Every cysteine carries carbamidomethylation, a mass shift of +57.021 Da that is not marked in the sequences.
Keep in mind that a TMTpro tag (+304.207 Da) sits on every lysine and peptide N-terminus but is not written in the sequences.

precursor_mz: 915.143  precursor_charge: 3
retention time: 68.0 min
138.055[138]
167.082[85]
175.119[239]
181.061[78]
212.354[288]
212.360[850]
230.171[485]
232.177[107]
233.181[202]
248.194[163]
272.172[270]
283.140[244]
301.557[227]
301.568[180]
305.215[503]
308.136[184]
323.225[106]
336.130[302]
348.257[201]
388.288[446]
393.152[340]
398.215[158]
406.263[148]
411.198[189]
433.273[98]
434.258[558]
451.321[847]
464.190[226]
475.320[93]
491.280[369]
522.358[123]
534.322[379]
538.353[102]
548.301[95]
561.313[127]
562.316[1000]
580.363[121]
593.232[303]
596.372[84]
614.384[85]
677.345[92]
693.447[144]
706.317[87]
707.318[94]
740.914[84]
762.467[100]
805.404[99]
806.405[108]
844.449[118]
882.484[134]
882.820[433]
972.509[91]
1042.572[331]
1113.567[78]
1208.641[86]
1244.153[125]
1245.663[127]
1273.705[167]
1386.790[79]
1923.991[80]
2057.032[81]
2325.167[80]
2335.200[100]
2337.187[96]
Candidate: EGAPGQQSTVLPREES(ph)LEK
Posterior probability: 99%
Close rivals: none in contention
Modifications: phosphorylation on S16 | Elemental formula: C102[13C]14H194N27[15N]4O42P | Share of listed intensity explained: 41% | From protein: MAP7 domain-containing protein 2 (Map7d2, A2AG50) | Location: 386-404 | Protein's organism: Mus musculus | Neutral mass: 2742.407 Da | Order not fixed by the main ion series: P4-Q6, S8-S16
Fragment annotation: 283.14 internal PGQ, 305.22 cleaved tag, 406.26 a(1), 411.20 internal PGQQ, 434.26 b(1), 451.32 y(1), 491.28 b(2), 534.32 a(3), 562.32 b(3), 580.36 y(2), 677.35 y(8)-H2O²⁺, 693.45 y(3), 762.47 y(4)-H3PO4, 844.45 b(6), 882.48 p-H3PO4³⁺, 972.51 b(7), 1042.57 y(16)-H3PO4²⁺, 1273.71 y(8)-H3PO4, 1386.79 y(9)-H3PO4

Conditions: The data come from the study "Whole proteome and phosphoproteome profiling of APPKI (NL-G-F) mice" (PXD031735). Source species: Mus musculus. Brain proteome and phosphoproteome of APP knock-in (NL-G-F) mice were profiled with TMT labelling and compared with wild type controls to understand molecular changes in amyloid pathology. Brains lysed, digested, labeled with 16 TMT tags and pooled; basic pH RP fractionation, 95% phosphopeptide enrichment and 5% whole proteome; nano-LC 2.5 h (proteome) or 4 h (phospho) gradient on Q Exactive HF. The sample: material: brain. The enzyme used for digestion was trypsin. MS/MS on Q Exactive HF, fragmentation by HCD.